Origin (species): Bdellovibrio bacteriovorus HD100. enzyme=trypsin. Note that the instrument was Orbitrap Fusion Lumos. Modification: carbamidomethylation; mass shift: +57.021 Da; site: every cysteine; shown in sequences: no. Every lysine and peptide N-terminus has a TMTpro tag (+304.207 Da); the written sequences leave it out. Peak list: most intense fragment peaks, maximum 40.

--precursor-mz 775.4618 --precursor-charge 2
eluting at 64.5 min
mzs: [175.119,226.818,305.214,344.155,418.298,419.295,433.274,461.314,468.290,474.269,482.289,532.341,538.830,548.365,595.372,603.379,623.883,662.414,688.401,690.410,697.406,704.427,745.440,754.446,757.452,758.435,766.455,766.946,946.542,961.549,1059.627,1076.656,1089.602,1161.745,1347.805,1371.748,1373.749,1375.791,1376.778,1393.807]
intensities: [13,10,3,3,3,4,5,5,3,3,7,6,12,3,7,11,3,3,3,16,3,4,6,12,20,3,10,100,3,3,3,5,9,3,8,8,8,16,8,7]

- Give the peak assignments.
  175.119	y1
305.214	intact tag
344.155	y3-NH3
461.314	b1
474.269	y4
482.289	b5(2+)
538.830	b6(2+)
595.372	b7(2+)
623.883	b8(2+)
688.401	b9(2+)
766.455	precursor-H2O(2+)
766.946	precursor-NH3(2+)
946.542	b5-NH3
961.549	y8
1059.627	b6-NH3
1076.656	b6
1089.602	y9
1347.805	a9
1375.791	b9

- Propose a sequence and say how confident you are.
  * RQFNLLIGER (prob. 99%)

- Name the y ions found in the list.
  y1, y4, y8 and y9.